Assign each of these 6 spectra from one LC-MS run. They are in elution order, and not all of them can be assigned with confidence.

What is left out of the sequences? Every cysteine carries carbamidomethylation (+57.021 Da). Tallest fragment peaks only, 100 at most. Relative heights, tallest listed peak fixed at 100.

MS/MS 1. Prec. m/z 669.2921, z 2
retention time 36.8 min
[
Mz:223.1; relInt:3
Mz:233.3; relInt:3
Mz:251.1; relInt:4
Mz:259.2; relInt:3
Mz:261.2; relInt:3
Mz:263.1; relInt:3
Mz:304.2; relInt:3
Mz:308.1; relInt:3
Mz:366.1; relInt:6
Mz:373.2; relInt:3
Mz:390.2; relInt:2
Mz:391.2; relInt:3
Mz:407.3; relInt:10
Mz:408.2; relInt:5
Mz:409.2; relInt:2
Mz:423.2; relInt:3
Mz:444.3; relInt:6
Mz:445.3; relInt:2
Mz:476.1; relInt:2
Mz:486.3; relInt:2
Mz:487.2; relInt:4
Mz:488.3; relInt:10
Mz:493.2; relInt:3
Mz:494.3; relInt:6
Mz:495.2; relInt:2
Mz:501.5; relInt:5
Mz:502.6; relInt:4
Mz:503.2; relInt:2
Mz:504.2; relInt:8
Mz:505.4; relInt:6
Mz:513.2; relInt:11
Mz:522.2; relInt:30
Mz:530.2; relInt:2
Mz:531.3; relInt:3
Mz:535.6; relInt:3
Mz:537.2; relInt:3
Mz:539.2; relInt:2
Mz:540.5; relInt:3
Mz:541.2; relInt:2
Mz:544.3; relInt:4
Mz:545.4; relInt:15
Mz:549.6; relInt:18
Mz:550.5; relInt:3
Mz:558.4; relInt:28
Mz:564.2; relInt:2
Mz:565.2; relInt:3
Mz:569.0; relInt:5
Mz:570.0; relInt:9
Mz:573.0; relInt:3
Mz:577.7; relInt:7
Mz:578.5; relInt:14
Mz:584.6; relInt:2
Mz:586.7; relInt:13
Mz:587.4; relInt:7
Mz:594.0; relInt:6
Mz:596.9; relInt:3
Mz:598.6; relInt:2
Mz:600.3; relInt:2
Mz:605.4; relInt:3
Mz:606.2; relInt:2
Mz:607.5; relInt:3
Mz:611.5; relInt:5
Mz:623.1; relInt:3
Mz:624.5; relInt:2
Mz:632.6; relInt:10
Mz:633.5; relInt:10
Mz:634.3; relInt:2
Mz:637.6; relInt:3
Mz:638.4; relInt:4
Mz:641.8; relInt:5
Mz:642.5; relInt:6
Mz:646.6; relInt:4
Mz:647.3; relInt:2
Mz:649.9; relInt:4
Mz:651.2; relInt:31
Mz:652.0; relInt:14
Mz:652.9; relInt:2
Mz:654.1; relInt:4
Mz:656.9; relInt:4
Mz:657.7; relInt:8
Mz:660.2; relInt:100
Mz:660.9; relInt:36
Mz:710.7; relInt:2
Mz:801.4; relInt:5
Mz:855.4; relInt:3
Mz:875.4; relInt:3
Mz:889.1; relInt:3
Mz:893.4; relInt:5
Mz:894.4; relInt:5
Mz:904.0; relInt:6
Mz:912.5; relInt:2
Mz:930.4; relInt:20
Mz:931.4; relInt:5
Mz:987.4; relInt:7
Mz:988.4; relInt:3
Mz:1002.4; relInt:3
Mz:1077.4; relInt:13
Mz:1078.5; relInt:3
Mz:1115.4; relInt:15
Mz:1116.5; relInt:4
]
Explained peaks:
223.1 y2
408.2 y4
537.2 y5
651.2 y6
875.4 y8
1077.4 y10
261.2 b2
600.3 b5
801.4 b7
930.4 b8
987.4 b9
1115.4 b10
558.4 b10++
390.2 y4-H2O
391.2 y4-NH3
233.3 a2
586.7 b11++ or y11-H2O++
660.2 parent-H2O++
931.4 b8 iso1
988.4 b9 iso1
1078.5 y10 iso1
1116.5 b10 iso1
Putative peptide: FISDHSNEGQGF (secure, 99%)
Modified residues: none
Specificity: one end was not made by the enzyme

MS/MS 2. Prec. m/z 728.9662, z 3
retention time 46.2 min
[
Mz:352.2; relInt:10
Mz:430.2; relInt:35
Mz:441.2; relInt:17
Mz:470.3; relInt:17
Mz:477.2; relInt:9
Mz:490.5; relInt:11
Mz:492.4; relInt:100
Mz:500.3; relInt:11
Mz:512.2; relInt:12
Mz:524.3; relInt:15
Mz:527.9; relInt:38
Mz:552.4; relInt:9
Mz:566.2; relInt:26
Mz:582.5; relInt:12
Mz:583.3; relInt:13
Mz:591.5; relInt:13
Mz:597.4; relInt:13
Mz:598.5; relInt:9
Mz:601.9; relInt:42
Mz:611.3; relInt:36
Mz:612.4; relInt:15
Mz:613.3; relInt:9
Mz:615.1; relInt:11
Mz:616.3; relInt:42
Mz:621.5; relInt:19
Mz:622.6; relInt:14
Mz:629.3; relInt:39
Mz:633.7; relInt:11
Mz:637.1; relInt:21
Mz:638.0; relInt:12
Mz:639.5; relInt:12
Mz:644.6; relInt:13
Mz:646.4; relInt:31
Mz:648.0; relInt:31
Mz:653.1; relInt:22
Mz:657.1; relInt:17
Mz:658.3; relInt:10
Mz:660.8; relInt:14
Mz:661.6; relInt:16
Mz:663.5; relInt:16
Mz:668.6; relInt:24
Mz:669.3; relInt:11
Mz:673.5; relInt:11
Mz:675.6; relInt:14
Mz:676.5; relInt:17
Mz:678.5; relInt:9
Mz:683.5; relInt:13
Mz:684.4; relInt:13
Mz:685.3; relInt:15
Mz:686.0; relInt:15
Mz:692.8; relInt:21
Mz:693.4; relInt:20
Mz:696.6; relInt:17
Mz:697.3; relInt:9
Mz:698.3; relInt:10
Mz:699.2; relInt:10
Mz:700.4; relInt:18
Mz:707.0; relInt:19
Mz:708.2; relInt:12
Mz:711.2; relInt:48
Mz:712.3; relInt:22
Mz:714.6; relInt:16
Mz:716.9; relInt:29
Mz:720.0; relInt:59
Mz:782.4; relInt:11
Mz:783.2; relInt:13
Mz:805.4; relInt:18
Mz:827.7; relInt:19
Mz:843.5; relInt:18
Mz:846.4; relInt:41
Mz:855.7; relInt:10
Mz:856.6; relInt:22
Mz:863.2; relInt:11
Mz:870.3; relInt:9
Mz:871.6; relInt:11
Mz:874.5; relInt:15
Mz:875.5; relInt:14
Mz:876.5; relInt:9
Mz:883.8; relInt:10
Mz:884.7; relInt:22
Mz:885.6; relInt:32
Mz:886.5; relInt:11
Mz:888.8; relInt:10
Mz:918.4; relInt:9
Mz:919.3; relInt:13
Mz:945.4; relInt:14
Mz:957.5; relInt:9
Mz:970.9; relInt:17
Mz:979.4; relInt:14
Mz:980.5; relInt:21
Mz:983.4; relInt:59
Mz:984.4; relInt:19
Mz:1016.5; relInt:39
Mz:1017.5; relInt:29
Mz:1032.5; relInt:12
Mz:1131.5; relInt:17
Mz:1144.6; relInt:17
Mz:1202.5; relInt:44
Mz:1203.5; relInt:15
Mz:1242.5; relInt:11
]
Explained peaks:
629.3 y5
700.4 y6
983.4 y9
492.4 y9++
527.9 y10++
843.5 y15++
957.5 y17++
500.3 b5
1032.5 b9
1131.5 b10
566.2 b10++
1202.5 b11
601.9 b11++
984.4 y9 iso1
1203.5 b11 iso1
Putative peptide: AAEDIDECQVAPGEAPTCDH (probable, 90%)
Modified residues: only the fixed ones
Specificity: one end was not made by the enzyme

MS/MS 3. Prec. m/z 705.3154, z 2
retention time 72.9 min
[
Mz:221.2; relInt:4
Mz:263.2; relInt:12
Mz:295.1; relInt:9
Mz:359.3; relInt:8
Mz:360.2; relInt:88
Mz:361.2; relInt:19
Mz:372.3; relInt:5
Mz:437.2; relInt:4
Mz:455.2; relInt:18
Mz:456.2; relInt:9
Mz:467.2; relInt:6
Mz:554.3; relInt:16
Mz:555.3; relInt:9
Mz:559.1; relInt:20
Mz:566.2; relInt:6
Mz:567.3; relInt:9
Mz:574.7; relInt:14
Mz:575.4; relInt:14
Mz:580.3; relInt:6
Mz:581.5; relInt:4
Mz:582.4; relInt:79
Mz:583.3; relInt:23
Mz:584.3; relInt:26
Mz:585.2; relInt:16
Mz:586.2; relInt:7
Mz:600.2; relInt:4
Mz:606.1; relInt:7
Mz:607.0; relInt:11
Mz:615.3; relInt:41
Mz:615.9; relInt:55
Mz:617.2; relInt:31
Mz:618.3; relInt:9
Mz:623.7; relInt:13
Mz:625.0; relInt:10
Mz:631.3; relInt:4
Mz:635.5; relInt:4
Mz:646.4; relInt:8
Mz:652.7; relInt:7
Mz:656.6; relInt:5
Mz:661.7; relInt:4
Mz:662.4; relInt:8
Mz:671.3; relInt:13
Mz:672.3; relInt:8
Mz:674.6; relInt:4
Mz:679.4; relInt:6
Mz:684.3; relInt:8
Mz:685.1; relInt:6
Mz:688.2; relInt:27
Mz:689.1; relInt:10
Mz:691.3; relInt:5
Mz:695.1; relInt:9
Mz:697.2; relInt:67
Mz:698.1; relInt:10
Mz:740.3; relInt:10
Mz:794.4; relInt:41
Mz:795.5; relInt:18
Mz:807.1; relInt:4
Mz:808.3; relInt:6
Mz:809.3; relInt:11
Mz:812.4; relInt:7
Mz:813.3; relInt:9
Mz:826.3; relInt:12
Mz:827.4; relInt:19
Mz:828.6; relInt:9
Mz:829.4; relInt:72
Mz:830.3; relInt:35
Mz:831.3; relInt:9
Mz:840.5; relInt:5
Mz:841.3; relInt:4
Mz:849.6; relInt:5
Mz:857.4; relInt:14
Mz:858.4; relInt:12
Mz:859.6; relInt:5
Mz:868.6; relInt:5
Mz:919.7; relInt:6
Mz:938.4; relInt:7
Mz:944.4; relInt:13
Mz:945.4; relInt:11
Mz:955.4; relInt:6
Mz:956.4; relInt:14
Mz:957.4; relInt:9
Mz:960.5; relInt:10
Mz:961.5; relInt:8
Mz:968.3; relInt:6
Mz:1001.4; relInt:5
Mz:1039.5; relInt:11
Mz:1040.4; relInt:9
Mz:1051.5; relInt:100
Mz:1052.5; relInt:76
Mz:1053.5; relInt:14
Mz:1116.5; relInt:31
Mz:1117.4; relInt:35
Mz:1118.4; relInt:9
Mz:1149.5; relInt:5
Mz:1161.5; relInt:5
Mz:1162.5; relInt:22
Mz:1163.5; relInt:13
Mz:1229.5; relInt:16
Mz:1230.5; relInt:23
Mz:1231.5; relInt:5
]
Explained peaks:
455.2 y4
584.3 y5
697.2 y6
812.4 y7
826.3 b7
955.4 b8
437.2 y4-H2O
566.2 y5-H2O
679.4 y6-H2O
580.3 b5-H2O
808.3 b7-H2O
698.1 y6 iso1
Putative peptide: TFSDFDIEPHTT (probable, 90%)
Modified residues: none
Specificity: one end was not made by the enzyme

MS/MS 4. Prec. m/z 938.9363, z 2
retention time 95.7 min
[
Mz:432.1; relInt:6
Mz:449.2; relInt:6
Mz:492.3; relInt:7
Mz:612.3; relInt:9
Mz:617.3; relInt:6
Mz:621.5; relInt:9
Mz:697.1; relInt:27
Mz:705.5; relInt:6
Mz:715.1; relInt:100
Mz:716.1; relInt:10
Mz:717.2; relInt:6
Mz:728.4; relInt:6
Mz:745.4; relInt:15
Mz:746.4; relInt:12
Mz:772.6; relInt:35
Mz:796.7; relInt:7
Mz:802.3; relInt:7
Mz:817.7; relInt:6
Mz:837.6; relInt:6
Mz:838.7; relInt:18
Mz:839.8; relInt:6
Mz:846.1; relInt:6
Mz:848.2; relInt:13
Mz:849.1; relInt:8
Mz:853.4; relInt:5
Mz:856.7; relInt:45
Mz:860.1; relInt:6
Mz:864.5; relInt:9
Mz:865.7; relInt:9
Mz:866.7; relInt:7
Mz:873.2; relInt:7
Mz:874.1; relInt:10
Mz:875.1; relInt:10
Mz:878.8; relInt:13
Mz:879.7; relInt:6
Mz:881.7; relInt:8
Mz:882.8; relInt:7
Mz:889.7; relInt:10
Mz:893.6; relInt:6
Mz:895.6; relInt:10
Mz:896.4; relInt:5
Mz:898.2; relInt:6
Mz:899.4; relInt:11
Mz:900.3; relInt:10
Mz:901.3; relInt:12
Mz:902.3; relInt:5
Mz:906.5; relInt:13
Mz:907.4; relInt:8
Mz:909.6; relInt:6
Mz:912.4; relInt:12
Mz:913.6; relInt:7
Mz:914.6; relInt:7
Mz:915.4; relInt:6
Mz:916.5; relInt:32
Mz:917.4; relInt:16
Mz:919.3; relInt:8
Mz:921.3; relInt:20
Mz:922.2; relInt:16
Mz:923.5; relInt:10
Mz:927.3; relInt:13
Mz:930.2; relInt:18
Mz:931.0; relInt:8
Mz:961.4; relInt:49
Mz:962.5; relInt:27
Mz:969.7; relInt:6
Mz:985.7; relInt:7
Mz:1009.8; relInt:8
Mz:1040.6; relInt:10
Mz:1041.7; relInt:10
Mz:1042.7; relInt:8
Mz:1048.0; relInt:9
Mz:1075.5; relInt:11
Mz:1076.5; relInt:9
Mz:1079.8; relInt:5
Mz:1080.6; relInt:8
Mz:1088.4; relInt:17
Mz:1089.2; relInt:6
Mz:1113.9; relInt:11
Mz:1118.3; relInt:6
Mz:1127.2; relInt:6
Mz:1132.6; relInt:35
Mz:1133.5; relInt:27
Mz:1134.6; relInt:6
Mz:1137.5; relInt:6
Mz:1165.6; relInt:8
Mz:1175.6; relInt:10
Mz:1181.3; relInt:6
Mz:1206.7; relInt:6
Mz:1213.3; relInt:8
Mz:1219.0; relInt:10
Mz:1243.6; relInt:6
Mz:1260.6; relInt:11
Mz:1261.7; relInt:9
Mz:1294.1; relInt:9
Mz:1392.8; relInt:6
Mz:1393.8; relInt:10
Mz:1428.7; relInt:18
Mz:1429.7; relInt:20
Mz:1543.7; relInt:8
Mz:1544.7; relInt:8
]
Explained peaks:
492.3 y4
864.5 y7
961.4 y8
1075.5 y9
1132.6 y10
1260.6 y11
1428.7 y13
715.1 y13++
1543.7 y14
772.6 y14++
449.2 b3
617.3 b5
745.4 b6
802.3 b7
916.5 b8
856.7 b15++
1243.6 y11-NH3
728.4 b6-NH3
899.4 b8-NH3
930.2 parent-H2O++
917.4 b8 iso1
962.5 y8 iso1
1076.5 y9 iso1
1133.5 y10 iso1
1261.7 y11 iso1
1429.7 y13 iso1
1544.7 y14 iso1
Putative peptide: WFDPAQGNPNEEVARF (secure, 99%)
Modified residues: none
Specificity: one end was not made by the enzyme

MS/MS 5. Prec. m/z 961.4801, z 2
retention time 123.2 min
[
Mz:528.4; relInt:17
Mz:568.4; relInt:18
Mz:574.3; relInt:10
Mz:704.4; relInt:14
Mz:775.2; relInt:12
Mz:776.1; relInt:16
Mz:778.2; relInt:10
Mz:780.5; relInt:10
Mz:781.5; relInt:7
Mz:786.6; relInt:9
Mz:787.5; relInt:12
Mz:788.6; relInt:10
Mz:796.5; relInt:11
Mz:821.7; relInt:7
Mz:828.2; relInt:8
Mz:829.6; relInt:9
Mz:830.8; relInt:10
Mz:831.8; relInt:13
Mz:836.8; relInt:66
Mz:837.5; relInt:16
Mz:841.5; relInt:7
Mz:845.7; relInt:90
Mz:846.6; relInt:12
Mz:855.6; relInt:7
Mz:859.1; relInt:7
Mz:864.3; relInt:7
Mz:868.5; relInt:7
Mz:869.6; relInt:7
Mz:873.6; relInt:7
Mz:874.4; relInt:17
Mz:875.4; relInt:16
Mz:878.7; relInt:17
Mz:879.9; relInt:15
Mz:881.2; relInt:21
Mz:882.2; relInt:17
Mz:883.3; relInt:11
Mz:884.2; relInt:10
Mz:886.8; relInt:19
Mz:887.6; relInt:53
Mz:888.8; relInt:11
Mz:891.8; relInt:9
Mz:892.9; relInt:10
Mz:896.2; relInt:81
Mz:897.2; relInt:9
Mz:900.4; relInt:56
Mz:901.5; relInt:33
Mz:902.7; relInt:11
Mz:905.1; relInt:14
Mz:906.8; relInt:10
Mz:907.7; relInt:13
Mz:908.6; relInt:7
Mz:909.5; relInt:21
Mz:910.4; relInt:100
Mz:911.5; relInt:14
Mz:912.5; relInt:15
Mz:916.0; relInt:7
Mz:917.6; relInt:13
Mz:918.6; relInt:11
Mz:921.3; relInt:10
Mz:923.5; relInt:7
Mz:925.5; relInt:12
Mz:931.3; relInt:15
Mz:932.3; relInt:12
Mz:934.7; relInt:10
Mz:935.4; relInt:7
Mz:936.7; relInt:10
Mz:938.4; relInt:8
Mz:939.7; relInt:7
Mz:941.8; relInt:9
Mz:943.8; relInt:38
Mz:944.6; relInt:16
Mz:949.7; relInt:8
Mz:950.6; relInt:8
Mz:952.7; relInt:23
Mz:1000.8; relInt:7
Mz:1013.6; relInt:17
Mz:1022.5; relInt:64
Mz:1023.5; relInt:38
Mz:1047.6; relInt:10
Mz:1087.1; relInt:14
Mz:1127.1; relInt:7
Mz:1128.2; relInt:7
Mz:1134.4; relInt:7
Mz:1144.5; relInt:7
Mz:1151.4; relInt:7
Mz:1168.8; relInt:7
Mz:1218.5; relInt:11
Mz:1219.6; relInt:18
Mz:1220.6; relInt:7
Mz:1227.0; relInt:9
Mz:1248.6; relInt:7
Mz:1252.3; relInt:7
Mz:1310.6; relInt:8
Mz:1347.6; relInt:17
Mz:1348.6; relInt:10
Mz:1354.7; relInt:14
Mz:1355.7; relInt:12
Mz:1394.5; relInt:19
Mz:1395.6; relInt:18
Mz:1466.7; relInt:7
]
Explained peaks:
900.4 y8
1013.6 y9
1354.7 y12
568.4 b5
909.5 b8
1022.5 b9
1248.6 b11
1347.6 b12
845.7 b15++
896.2 b16++
952.7 parent-H2O++
901.5 y8 iso1
1023.5 b9 iso1
1348.6 b12 iso1
1355.7 y12 iso1
Putative peptide: N[Deamidated]RAPQPDELPEVDNLTL (favoured, 80%) / NRAPQ[Deamidated]PDELPEVDNLTL (outside chance, 15%)

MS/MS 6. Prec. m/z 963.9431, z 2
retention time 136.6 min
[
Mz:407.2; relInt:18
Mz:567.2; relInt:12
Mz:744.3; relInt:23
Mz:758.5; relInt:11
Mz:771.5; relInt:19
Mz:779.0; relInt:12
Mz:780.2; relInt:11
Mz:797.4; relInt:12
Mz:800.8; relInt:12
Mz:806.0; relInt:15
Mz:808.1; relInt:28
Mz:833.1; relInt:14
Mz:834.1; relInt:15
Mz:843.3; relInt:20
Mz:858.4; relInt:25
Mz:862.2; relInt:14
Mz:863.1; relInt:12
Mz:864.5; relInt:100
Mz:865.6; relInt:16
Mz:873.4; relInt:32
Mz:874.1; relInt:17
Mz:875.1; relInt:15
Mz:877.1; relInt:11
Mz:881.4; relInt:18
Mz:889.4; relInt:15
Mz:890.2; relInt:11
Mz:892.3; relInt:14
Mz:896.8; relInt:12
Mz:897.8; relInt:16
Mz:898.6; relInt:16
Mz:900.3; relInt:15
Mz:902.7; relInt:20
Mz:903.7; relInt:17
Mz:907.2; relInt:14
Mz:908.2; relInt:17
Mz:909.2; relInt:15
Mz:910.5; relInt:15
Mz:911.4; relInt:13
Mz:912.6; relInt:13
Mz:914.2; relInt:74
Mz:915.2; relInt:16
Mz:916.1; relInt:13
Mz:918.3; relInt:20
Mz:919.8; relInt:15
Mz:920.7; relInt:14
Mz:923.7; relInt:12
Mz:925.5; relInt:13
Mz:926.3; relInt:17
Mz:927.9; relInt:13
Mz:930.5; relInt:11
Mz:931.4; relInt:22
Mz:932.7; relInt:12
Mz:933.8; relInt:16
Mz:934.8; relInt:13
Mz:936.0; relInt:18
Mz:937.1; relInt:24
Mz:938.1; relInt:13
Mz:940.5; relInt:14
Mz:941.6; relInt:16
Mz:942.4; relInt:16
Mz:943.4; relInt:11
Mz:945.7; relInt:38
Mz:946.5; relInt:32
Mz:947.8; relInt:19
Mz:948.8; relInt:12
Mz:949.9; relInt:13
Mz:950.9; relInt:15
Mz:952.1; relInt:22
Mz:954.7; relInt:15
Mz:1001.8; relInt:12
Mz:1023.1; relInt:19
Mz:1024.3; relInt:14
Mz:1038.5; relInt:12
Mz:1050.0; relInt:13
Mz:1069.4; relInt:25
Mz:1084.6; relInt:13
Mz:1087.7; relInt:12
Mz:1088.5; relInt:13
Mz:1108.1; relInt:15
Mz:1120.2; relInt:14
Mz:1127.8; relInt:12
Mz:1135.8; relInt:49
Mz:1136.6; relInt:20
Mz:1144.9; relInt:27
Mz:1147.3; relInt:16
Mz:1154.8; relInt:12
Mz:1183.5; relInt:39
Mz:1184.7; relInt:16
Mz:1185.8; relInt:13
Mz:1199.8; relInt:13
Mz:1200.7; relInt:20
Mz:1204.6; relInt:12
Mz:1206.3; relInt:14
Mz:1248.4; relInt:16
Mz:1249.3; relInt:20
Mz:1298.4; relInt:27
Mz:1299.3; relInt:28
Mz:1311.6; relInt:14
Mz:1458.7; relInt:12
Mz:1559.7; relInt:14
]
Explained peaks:
744.3 y5
843.3 y6
1069.4 y8
858.4 b8
1183.5 b11
1311.6 b12
1458.7 b13
1559.7 b14
1184.7 b11 iso1
Putative peptide: VVDVSQDDPEVQFTWY (probable, 90%)
Modified residues: none
Specificity: one end was not made by the enzyme

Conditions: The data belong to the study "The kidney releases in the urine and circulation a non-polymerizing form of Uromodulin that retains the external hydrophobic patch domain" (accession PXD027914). Organism: Homo sapiens. Sample details: method: Orbitrap Fusion Lumos, chymotrypsin digest, CID. Protein digestion was performed with chymotrypsin. Acquired with CID fragmentation. Fragment masses are of low resolution, good to about 0.5 m/z.